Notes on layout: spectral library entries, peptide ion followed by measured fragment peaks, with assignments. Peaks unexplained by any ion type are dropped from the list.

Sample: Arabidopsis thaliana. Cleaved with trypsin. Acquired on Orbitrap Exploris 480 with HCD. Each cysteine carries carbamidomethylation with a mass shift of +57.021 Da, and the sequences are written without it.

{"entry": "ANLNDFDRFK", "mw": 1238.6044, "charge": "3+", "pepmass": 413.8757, "mz": [120.079, 129.100, 130.084, 147.111, 158.091, 169.059, 186.084, 200.137, 228.130, 356.687, 450.276, 471.224, 547.295, 548.283, 565.304, 576.272, 695.332, 712.370, 810.365, 827.389, 924.411, 941.433], "abundance": [999, 444, 238, 160, 208, 322, 459, 467, 158, 210, 355, 220, 109, 109, 383, 264, 98, 454, 152, 553, 124, 437], "assignment": ["immonium F", "y1-H2O", "y1-NH3", "y1", "a2", "b2-NH3", "b2", "int. NL-CO", "int. NL", "y5 2+", "y3", "y7 2+", "y4-H2O", "y4-NH3", "y4", "y9-NH3 2+", "y5-NH3", "y5", "y6-NH3", "y6", "y7-NH3", "y7"]}
Assignment confidence: 99%

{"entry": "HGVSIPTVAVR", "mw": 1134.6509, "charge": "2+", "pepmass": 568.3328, "mz": [175.116, 195.086, 276.140, 294.153, 476.260, 642.383, 842.503, 998.588], "abundance": [223, 635, 368, 309, 262, 999, 545, 767], "assignment": ["y1", "b2", "b3-H2O", "b3", "b5-H2O", "y6", "y8", "y10"]}
Assignment confidence: 99%